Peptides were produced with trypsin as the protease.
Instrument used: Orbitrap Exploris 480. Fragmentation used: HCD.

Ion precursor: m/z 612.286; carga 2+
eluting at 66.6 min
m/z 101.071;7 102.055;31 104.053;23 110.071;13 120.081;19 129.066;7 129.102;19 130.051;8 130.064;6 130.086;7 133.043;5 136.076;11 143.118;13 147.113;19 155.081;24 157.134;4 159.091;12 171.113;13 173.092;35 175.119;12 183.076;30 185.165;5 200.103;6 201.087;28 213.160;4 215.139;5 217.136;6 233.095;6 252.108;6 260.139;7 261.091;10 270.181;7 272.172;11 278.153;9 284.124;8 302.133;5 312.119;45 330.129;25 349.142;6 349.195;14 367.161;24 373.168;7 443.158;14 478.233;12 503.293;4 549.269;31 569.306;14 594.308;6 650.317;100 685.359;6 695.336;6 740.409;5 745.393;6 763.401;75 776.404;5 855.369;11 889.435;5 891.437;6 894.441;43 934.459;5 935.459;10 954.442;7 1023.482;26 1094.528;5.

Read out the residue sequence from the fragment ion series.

The uncharged mass of the precursor at m/z 612.286 (2+) is 1222.557 Da.

In the y series, reading runs from the C-terminus and begins at water plus a proton (19.018):
y1 147.113: +128.095 = K
y2 278.153: +131.040 = M
y4 478.233: +200.080 = perhaps A + E (order unknown)
y5 549.269: +71.036 = A
y6 650.317: +101.048 = T
y7 763.401: +113.084 = L/I
y8 894.441: +131.040 = M
y9 1023.482: +129.041 = E
y10 1094.528: +71.046 = A
MH+ - last y ion: 129.04 = E

b series from the N-terminal end, starting value H+ (1.007):
b2 201.087: +200.080 = perhaps A + E (order unknown)
b3 330.129: +129.042 = E

Sequence with mass gaps: EAEMLTA[gap 200.080]MK. Any L could be I.

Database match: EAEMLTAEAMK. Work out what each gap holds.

200.080 = EA (calculated 200.080)
Total: 1222.557 Da calculated, 1222.557 Da from the precursor.

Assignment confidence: secure
What each peak is: 147.113 [y1], 278.153 [y2], 478.233 [y4], 549.269 [y5], 650.317 [y6], 763.401 [y7], 894.441 [y8], 1023.482 [y9], 1094.528 [y10], 201.087 [b2], 330.129 [b3], 129.102 [y1-18], 130.086 [y1-17], 745.393 [y7-18], 183.076 [b2-18], 312.119 [b3-18], 443.158 [b4-18], 102.055 [a1], 173.092 [a2], 302.133 [a3], 215.139 [LT internal], 233.095 [EM-28 internal], 261.091 [EM internal], 373.168 [TAEA internal], 104.053 [imm. M]